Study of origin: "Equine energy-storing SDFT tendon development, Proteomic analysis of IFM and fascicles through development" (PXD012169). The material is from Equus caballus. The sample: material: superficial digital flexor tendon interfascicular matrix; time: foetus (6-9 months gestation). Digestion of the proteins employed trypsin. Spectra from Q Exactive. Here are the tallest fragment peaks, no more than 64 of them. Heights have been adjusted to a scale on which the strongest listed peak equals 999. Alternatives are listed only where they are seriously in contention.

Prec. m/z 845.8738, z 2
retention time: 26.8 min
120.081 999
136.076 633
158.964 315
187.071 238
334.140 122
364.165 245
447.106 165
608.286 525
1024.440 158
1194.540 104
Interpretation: EGFYGLSAEEPFGC(cam)K
Confidence: 90%
Calculated monoisotopic mass: 1689.7345 Da; Precursor mass error: -0.8 ppm; Matched intensity: 86%; Bond coverage: 6 of 14; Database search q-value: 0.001; Species: Equus caballus; Order not shown by the fragments: E1-G2, G5-L6, S7-E10, P11-F12, G13-K15
Interpreted peaks: 120.081 (imm F), 136.076 (imm Y), 608.286 (y5+), 364.165 (y3+), 187.071 (b2+), 1024.440 (y9+), 334.140 (b3+), 1194.540 (y11+)